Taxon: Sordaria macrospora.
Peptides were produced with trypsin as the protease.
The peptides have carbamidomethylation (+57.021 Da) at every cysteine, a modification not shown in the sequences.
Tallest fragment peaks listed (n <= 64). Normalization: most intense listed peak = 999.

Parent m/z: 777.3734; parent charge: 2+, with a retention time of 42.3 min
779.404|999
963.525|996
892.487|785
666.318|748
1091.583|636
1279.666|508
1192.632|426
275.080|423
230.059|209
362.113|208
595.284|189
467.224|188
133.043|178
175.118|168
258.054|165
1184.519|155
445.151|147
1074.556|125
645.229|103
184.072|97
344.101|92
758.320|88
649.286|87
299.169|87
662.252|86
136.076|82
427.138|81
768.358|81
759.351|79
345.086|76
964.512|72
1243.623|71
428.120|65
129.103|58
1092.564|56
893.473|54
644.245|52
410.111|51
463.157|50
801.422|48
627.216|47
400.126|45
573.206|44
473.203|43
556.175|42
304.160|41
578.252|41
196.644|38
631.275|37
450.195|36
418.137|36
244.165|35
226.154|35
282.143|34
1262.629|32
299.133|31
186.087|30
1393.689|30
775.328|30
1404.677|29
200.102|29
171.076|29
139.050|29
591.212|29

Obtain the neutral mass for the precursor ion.
Computed: 1552.732 Da. Method: (m/z − 1.00728) × 2.

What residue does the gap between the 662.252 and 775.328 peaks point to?
The match is leucine or isoleucine (L/I): gap 113.076, residue mass 113.084.

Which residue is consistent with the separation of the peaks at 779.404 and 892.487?
Between the peaks lies a gap of 113.083, matching leucine or isoleucine (L/I), for which the residue mass is 113.084.

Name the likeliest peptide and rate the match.
- CNSTQAIIAQYER (firm, 99%)

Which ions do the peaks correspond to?
y1 +R 175.118
y2 +E 304.160
y3 +Y 467.224
y4 +Q 595.284
y5 +A 666.318
y6 +I 779.404
y7 +I 892.487
y8 +A 963.525
y9 +Q 1091.583
y10 +T 1192.632
y11 +S 1279.666
y12 +N 1393.689
b2 +CN 275.080
b3 +S 362.113
b4 +T 463.157
b5 +Q 591.212
b6 +A 662.252
b7 +I 775.328
y3-NH3 450.195
y4-NH3 578.252
y5-NH3 649.286
y9-NH3 1074.556
y11-NH3 1262.629
b2-NH3 258.054
b3-H2O 344.101
b3-NH3 345.086
b4-H2O 445.151
b5-H2O 573.206
b6-H2O 644.245
b6-NH3 645.229
b7-NH3 758.320
a1 133.043
precursor-H2O 2+ 768.358
internal QA 200.102
Y immonium 136.076